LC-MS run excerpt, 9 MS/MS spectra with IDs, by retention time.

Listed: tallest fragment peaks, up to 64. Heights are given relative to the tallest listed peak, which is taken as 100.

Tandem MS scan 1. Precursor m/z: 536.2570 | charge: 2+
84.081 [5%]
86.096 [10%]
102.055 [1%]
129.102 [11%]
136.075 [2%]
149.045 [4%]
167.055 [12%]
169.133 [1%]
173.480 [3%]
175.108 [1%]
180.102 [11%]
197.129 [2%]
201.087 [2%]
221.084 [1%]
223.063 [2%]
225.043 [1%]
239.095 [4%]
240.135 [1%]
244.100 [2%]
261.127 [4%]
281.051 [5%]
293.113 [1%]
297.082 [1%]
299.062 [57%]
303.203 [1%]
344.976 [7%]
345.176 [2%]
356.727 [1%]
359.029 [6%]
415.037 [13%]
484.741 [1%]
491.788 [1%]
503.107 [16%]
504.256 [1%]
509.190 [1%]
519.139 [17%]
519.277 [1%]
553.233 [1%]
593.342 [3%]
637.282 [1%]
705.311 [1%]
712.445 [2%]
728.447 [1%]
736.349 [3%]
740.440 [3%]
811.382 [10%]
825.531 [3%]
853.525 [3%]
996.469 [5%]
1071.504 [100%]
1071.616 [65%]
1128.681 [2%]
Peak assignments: 175.108: y2 +VG | 303.203: y3 +K | 519.277: y5 +SE | 811.382: y7 +YE | 261.127: b2 +LM[Oxidation] | 553.233: b4 +YE | 996.469: b8 | 197.129: b2-CH4SO | 705.311: b6-CH4SO | 504.256: precursor-CH4SO++ | 1071.504: precursor | 84.081: imm. K-NH3 | 86.096: imm. L/I | 102.055: imm. E | 136.075: imm. Y
Ranking:
  LM[Oxidation]YESEKVG (high, 90%)
From protein: Synaptosomal-associated protein 29 (SNAP29, O95721)
Location: 66-74
Residues whose order the peaks leave open: L1-M2, Y3-E4, S5-E6

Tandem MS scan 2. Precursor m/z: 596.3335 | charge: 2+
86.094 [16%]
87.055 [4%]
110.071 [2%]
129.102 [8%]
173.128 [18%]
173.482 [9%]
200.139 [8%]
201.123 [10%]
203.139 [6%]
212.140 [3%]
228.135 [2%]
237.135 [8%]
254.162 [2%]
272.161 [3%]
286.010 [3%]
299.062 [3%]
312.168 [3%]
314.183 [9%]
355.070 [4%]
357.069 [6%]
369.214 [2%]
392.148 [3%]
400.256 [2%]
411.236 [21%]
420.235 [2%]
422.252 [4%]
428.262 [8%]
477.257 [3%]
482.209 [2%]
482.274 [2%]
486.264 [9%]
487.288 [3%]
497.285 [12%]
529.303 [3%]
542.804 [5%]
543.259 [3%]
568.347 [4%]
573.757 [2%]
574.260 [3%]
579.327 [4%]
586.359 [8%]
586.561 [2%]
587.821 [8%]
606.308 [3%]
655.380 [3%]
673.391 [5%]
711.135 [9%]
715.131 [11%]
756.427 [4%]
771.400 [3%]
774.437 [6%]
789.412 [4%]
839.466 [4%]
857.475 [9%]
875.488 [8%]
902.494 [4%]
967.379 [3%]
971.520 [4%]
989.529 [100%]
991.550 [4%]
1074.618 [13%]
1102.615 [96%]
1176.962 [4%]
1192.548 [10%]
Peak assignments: 203.139: y2 +IA | 606.308: y6 | 991.550: y10 | 201.123: b2 +SL | 272.161: b3 +A | 400.256: b4 +K | 487.288: b5 +S | 586.359: b6 +V | 673.391: b7 +S | 774.437: b8 +T | 875.488: b9 +T | 989.529: b10 +N | 1102.615: b11 +I | 902.494: y9-H2O | 568.347: b6-H2O | 655.380: b7-H2O | 756.427: b8-H2O | 857.475: b9-H2O | 971.520: b10-H2O | 486.264: b10-H2O++ | 542.804: b11-H2O++ | 173.128: a2 | 1074.618: a11 | 587.821: precursor-NH3++ | 200.139: internal AK | 228.135: internal NI | 87.055: imm. N
Ranking:
  SLAKSVSTTNIA (very high, 99%)
From protein: Rho guanine nucleotide exchange factor 2 (ARHGEF2, Q92974)
Location: 145-156
Residues whose order the peaks leave open: S1-L2

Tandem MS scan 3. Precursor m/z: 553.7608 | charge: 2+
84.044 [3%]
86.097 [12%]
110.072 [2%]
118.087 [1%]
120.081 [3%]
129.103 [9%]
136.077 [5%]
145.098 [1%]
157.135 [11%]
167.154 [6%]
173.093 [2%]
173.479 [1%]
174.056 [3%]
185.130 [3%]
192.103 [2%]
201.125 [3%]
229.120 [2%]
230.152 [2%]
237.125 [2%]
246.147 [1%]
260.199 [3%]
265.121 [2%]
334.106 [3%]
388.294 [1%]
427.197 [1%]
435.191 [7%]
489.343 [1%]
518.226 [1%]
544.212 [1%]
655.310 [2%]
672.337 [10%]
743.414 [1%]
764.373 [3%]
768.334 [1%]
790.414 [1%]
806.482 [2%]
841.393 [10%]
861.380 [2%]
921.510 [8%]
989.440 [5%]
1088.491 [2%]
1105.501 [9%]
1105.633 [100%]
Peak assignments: 118.087: y1 +V | 246.147: y2 +Q | 672.337: y7 | 173.093: b2 +AT | 435.191: b4 +FD | 861.380: b9 | 989.440: b10 +Q | 229.120: y2-NH3 | 655.310: y7-NH3 | 145.098: a2 | 84.044: imm. Q-NH3 | 120.081: imm. F
Ranking:
  ATFDPGSGQQV (high, 90%)
From protein: Zinc finger protein castor homolog 1 (CASZ1, Q86V15)
Location: 889-899
Residues whose order the peaks leave open: A1-T2, F3-D4, P5-Q9

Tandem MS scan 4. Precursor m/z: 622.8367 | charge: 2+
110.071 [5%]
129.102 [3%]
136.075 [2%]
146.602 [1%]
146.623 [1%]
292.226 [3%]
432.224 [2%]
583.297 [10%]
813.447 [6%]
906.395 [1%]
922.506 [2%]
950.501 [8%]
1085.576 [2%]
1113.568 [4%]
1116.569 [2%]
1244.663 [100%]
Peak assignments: 432.224: y3 +HYL | 1116.569: y10 | 813.447: b8 | 950.501: b9 +H | 1113.568: b10 +Y | 922.506: a9 | 1085.576: a10 | 1244.663: precursor | 110.071: imm. H | 136.075: imm. Y
Ranking:
  KGISDLAQHYL (high, 90%)
From protein: T-complex protein 1 subunit gamma (CCT3, P49368)
Location: 294-304
Residues whose order the peaks leave open: G2-Q8

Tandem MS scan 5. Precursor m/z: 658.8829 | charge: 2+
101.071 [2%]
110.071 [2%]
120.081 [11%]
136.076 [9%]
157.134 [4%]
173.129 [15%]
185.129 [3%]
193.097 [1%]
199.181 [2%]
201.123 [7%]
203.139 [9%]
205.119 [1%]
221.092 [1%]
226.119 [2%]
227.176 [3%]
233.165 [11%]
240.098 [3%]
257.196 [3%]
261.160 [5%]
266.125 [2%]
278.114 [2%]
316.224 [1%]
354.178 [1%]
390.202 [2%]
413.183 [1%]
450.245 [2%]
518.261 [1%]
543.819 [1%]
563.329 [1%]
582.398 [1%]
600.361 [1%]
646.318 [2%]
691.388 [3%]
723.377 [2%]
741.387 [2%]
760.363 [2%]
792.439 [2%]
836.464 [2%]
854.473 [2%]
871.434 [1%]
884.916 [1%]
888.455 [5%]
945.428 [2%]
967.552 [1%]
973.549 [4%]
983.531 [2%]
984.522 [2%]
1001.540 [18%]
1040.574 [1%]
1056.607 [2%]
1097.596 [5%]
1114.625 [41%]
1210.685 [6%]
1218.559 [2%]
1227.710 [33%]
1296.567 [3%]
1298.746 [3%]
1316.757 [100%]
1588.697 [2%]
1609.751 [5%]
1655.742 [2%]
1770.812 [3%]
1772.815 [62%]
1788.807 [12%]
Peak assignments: 203.139: y2 +LA | 316.224: y3 +L | 1056.607: y9 | 261.160: b2 +FL | 390.202: b3 +E | 518.261: b4 +Q | 646.318: b5 +Q | 760.363: b6 +N | 888.455: b7 +K | 1001.540: b8 +I | 1114.625: b9 +L | 1227.710: b10 +L | 185.129: y2-H2O | 871.434: b7-NH3 | 983.531: b8-H2O | 984.522: b8-NH3 | 1097.596: b9-NH3 | 1210.685: b10-NH3 | 233.165: a2 | 973.549: a8 | 1316.757: precursor | 101.071: imm. Q | 120.081: imm. F
Ranking:
  FLEQQNKILLA (very high, 99%)
From protein: Vimentin (VIM, P08670)
Location: 123-133
Residues whose order the peaks leave open: F1-L2

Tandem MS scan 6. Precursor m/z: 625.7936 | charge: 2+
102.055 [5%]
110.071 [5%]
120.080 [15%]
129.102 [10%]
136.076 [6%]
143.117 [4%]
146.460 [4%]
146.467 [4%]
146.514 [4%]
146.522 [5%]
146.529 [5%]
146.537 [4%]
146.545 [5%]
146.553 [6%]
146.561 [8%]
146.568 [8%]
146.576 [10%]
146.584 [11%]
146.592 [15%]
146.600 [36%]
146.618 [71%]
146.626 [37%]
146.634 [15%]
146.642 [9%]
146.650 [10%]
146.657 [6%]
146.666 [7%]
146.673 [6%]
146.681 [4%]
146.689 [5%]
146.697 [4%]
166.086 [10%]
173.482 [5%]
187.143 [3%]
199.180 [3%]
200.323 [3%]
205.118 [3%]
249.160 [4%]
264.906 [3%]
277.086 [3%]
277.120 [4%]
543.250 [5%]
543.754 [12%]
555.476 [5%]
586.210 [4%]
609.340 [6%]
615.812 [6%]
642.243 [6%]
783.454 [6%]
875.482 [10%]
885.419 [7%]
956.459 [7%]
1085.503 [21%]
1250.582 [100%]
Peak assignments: 166.086: y1 +F | 642.243: y5 | 609.340: b5 | 885.419: b7 +EM[Oxidation] | 956.459: b8 +A | 1085.503: b9 +E | 543.250: b9++ | 277.120: y2-H2O | 1250.582: precursor | 102.055: imm. E | 120.080: imm. F | 136.076: imm. Y
Ranking:
  KLFGYEM[Oxidation]AEF (high, 90%)
From protein: mRNA turnover protein 4 homolog (MRTO4, Q9UKD2)
Location: 191-200
Residues whose order the peaks leave open: K1-Y5, E6-M7

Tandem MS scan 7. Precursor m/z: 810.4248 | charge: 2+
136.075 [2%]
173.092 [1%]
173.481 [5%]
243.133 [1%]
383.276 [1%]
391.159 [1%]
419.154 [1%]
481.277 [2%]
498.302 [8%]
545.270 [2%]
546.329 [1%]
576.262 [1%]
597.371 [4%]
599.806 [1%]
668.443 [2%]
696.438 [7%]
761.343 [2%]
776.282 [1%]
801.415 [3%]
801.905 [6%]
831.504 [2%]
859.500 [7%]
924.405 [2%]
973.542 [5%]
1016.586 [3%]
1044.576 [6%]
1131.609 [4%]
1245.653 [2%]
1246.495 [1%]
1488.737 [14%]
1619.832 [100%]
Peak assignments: 576.262: y5 | 761.343: y7 +NA | 924.405: y8 +Y | 383.276: b3 +RII | 498.302: b4 +D | 597.371: b5 +V | 696.438: b6 +V | 859.500: b7 +Y | 973.542: b8 +N | 1044.576: b9 +A | 1131.609: b10 +S | 1245.653: b11 +N | 1488.737: b13 +NE | 243.133: y2-H2O | 481.277: b4-NH3 | 668.443: a6 | 831.504: a7 | 1016.586: a9 | 801.415: precursor-H2O++ | 801.905: precursor-NH3++ | 1619.832: precursor | 136.075: imm. Y
Ranking:
  RIIDVVYNASNNEL (very high, 99%)
From protein: Small ribosomal subunit protein eS8 (RPS8, P62241)
Location: 77-90
Residues whose order the peaks leave open: R1-I3, N12-E13

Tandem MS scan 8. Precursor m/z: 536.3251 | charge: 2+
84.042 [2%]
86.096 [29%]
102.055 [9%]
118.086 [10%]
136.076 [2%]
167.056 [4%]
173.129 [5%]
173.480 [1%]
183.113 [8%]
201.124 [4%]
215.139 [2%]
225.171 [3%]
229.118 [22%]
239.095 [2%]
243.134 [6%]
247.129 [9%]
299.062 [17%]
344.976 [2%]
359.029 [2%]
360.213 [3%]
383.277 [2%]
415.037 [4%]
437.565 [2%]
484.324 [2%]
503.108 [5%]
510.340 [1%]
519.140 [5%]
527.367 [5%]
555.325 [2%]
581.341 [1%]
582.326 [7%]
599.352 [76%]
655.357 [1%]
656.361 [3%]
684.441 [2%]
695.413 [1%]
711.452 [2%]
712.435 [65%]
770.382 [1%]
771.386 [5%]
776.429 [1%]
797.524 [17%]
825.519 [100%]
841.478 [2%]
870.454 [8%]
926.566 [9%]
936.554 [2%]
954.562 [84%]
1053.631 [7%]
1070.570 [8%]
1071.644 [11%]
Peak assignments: 118.086: y1 +V | 247.129: y2 +E | 360.213: y3 +L | 383.277: b3 +RIL | 484.324: b4 +T | 599.352: b5 +D | 712.435: b6 +I | 825.519: b7 +L | 954.562: b8 +E | 229.118: y2-H2O | 581.341: b5-H2O | 582.326: b5-NH3 | 695.413: b6-NH3 | 936.554: b8-H2O | 684.441: a6 | 797.524: a7 | 926.566: a8 | 1071.644: precursor | 215.139: internal LT | 243.134: internal LE | 86.096: imm. L/I | 102.055: imm. E
Ranking:
  RILTDILEV (very high, 99%)
From protein: Uncharacterized protein KIAA0930 (KIAA0930, Q6ICG6)
Location: 388-396
Residues whose order the peaks leave open: R1-L3

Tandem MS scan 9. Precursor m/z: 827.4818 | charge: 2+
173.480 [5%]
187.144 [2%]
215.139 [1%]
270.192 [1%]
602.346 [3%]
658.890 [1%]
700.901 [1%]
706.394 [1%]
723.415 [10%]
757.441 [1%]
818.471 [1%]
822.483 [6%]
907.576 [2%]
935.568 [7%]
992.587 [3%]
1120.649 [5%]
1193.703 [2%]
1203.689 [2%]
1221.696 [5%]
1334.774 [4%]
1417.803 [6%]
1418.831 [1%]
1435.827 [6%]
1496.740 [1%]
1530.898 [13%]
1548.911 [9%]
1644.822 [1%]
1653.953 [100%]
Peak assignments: 270.192: b2 +RL | 723.415: b7 | 822.483: b8 +V | 935.568: b9 +I | 992.587: b10 +G | 1120.649: b11 +Q | 1221.696: b12 +T | 1334.774: b13 +I | 1435.827: b14 +T | 1548.911: b15 +I | 706.394: b7-NH3 | 1203.689: b12-H2O | 602.346: b12-H2O++ | 658.890: b13-H2O++ | 1530.898: b15-H2O | 907.576: a9 | 1193.703: a12 | 818.471: precursor-H2O++ | 1653.953: precursor | 187.144: internal TI-CO | 215.139: internal TI
Ranking:
  RLPGAIDVIGQTITIS (very high, 99%)
From protein: Pre-mRNA 3'-end-processing factor FIP1 (FIP1L1, Q6UN15)
Location: 309-324
Residues whose order the peaks leave open: R1-L2, P3-D7

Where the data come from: In terms of species, the sample is from Homo sapiens. Experimental condition: run type: fraction series; strain: SK-N-MC expressing HLA-A*02:01; material: cells; health: Ewing sarcoma; treatment: untreated; extract: HLA class I peptides (bb7.2 immunoprecipitation); fraction: 3. The analysis was done without digesting the sample with a protease. For these measurements the instrument was Orbitrap Fusion.